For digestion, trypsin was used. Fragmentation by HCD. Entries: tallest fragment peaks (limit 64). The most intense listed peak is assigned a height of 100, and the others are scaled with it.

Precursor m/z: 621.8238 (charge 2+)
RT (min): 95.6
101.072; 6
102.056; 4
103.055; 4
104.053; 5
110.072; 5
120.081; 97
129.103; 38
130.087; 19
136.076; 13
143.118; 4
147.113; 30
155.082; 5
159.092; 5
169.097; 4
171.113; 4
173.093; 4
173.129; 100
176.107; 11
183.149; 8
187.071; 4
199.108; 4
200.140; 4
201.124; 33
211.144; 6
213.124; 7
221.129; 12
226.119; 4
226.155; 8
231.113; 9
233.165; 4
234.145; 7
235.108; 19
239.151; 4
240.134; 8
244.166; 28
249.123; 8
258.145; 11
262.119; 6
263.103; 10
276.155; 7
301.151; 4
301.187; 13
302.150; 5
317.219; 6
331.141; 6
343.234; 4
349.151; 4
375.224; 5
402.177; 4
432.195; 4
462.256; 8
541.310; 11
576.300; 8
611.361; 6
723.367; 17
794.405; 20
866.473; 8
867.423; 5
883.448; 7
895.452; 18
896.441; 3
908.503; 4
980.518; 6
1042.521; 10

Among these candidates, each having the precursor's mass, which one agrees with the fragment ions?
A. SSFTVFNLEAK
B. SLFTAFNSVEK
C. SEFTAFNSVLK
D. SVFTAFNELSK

Candidate B: SLFTAFNSVEK. b and y ion matches: 2 for A, 10 for B, 1 for C and 2 for D.

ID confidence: 0.99
Peak annotations: 173.13 [a2], 120.08 [imm(F)], 129.10 [y1-18], 201.12 [b2], 147.11 [y1], 794.41 [y7], 130.09 [y1-17], 895.45 [y8], 723.37 [y6], 221.13 [FT-28 internal], 258.15 [y2-18], 1042.52 [y9], 231.11 [FT-18 internal], 576.30 [y5], 462.26 [y4], 249.12 [FT internal], 276.16 [y2], 262.12 [FN internal], 331.14 [FNS-18 internal], 155.08 [TA-18 internal], 375.22 [y3], 173.09 [TA internal], 102.06 [imm(E)], 301.15 [NSV internal], 349.15 [FNS internal]